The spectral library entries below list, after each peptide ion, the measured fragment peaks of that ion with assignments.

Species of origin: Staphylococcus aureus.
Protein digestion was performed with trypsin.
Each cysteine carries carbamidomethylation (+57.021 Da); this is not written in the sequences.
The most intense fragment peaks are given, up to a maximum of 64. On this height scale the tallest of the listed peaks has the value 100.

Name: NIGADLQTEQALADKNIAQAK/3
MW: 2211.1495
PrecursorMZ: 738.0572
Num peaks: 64
155.12 14
175.12 3
183.11 13
191.12 8
200.14 100 a2+
201.12 4 y2-NH3+
210.03 3
211.11 3 b2-NH3+
218.15 6 y2+
219.11 14
228.13 26 b2+
229.12 7 internal-DL
244.07 2
244.09 8 internal-GAD
268.13 3 b3-NH3+
285.16 7 b3+
318.18 7
328.20 4 y3-H2O+
329.18 5 y3-NH3+
346.21 4 y3+
356.19 3 b4+
357.18 7 internal-DLQ
417.24 8 y4+
419.23 2
440.21 3
447.22 8
485.23 3
534.26 2
569.26 2
586.29 3
644.37 6 y6+
697.32 4
700.38 3 y13++
741.39 2
750.90 9 y14++
772.47 7 y7+
805.94 2 y15-H2O++
806.42 5 y15-NH3++
814.94 9 y15++
829.41 22
843.39 2
871.48 9 y16++
887.50 8 y8+
914.42 4
916.44 31
928.99 7 y17++
958.53 15 y9+
964.51 5 y18++
965.00 6 y18++ isotope
984.02 4 y19-H2O++
984.51 6 y19-NH3++
993.02 39 y19++
1029.52 15
1054.56 4
1071.61 13 y10+
1142.65 13 y11+
1158.57 14
1253.69 4 y12-NH3+
1257.63 4
1270.71 5 y12+
1399.76 6 y13+
1500.81 10 y14+
1568.79 2 b15+
1628.87 2 y15+
Estimated probability: 99%

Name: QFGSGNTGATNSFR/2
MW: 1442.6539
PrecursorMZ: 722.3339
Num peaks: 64
112.05 28
120.08 16 F immonium
129.10 100
136.06 32
147.11 14
151.33 12
152.06 21
175.12 36 y1+
175.62 11
176.02 14
178.05 63
183.15 28
191.52 12
200.14 14
201.12 12
203.07 15
210.03 28
211.14 20
215.09 12
217.14 17
220.09 37
221.90 16
230.13 19
231.11 20
233.13 25
240.14 16
245.13 15
248.14 47 a2+
258.15 13
259.11 31 b2-NH3+
276.14 20 b2+
329.16 16
425.99 30
428.03 22
442.17 16
443.99 13
467.26 18
485.27 18
520.28 16
523.26 20 y4+
541.73 15
594.32 17
614.31 19
624.31 26 y5+
656.76 18
665.27 36
695.34 22 y6+
713.32 88 precursor-H2O++
724.29 27
752.37 66 y7+
772.57 15
793.35 18
812.42 18
830.42 81
853.42 27 y8+
908.34 16
959.47 54
1003.63 14
1024.48 26 y10+
1038.46 35
1058.54 55
1059.52 24
1111.49 31 y11+
1168.54 80 y12+
Estimated probability: 99%

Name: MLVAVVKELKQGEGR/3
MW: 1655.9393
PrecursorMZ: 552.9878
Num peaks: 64
120.08 13
129.10 73
130.09 6
136.08 20
143.12 31 internal-VA-CO
147.11 12
171.11 23 internal-VA
172.12 24
173.13 6
175.12 9 y1+
178.05 6
183.15 8
185.16 15 internal-LV-CO
186.12 7
213.16 7 internal-LV
217.14 100 a2+
225.10 5
228.17 7 internal-VK
232.14 14 y2+
233.09 8
240.13 4 internal-KE-H2O
244.17 23
245.13 50 b2+
258.14 6 internal-KE
270.18 14 internal-VAV
344.20 11 b3+
372.22 7
386.74 9
418.20 12 y4+
422.25 5
422.75 11
451.19 5
471.61 6 y13+++
487.25 17
522.79 17 y9++
546.26 18 y5+
572.33 26 y10++
586.32 10
608.84 5
618.36 6
619.36 8
621.86 25 y11++
634.36 5
644.35 31
657.38 68 y12++
663.83 5
664.30 8
674.36 15 y6+
693.89 12
699.40 6
706.91 64 y13++
722.39 10
723.38 6
744.41 14
763.46 15 y14++
787.45 14 y7+
828.45 6
843.50 5
844.50 11
862.45 5
916.49 25 y8+
1044.58 16 y9+
1143.66 9
1144.65 5
Estimated probability: 99%